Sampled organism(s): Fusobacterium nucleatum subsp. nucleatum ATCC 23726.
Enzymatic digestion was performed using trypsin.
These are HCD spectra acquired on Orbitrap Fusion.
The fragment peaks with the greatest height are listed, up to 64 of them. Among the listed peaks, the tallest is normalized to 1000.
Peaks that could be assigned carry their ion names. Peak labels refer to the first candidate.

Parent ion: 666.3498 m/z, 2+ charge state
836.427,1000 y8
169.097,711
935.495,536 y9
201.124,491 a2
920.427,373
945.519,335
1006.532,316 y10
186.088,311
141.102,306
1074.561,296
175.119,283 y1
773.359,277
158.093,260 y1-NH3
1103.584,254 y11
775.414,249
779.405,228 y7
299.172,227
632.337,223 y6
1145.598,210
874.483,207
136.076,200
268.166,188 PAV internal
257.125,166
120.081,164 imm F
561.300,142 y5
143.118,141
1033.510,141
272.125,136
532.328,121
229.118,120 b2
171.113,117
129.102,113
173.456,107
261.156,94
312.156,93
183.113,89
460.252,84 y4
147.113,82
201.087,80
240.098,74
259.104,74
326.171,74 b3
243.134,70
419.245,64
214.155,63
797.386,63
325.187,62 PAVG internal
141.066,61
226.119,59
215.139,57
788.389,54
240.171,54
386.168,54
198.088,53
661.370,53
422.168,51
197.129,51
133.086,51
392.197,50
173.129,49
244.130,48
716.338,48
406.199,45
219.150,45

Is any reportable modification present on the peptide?
The answer is no.

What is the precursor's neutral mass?
With 1.00728 as the proton mass, (m/z − 1.00728) × 2 = 1330.685 Da.

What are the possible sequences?
* DIPAVGFATGVER, 99%
Another precursor seems to contribute: NAAEAVNELMIR, charge 2, m/z 665.84; its peaks: 186.088: b2; 257.125: b3; 386.168: b4; 419.245: y3; 532.328: y4; 661.370: y5; 775.414: y6; 874.483: y7; 945.519: y8; 1074.561: y9; 1145.598: y10